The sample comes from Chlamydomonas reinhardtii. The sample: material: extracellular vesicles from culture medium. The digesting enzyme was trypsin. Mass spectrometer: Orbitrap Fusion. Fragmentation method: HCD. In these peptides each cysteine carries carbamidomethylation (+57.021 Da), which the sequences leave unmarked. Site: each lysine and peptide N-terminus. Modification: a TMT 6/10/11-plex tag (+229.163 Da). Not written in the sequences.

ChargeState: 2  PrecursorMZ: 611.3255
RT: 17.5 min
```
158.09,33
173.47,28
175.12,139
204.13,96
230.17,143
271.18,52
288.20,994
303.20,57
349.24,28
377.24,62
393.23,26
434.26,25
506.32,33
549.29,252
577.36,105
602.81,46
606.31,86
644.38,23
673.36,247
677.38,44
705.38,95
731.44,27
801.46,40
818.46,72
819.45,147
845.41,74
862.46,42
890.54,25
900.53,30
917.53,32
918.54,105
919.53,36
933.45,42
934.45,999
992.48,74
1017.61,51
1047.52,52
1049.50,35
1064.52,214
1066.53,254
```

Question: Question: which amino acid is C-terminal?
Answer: R, arginine.

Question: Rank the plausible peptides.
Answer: FGN[Deamidated]GVNDLR [99%]

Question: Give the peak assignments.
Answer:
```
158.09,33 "y1-17"
173.47,28 "n/a"
175.12,139 "y1"
204.13,96 "n/a"
230.17,143 "tag ion"
271.18,52 "y2-17"
288.20,994 "y2"
303.20,57 "n/a"
349.24,28 "a1"
377.24,62 "b1"
393.23,26 "n/a"
434.26,25 "b2"
506.32,33 "n/a"
549.29,252 "b3"
577.36,105 "n/a"
602.81,46 "parent-17^2"
606.31,86 "b4"
644.38,23 "n/a"
673.36,247 "y6"
677.38,44 "a5"
705.38,95 "b5"
731.44,27 "n/a"
801.46,40 "n/a"
818.46,72 "n/a"
819.45,147 "n/a"
845.41,74 "y8"
862.46,42 "n/a"
890.54,25 "n/a"
900.53,30 "n/a"
917.53,32 "n/a"
918.54,105 "n/a"
919.53,36 "n/a"
933.45,42 "n/a"
934.45,999 "b7"
992.48,74 "n/a"
1017.61,51 "n/a"
1047.52,52 "n/a"
1049.50,35 "n/a"
1064.52,214 "n/a"
1066.53,254 "n/a"
```

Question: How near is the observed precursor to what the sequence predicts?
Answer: Compared with the calculated m/z (611.3249), the error amounts to +1.0 ppm.

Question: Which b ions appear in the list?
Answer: b1, b2, b3, b4, b5 and b7.

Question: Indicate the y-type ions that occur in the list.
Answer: y1, y2, y6 and y8.

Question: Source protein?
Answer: Uncharacterized protein (CHLRE_06g298500v5, A0A2K3DQR9), residues 635 to 643.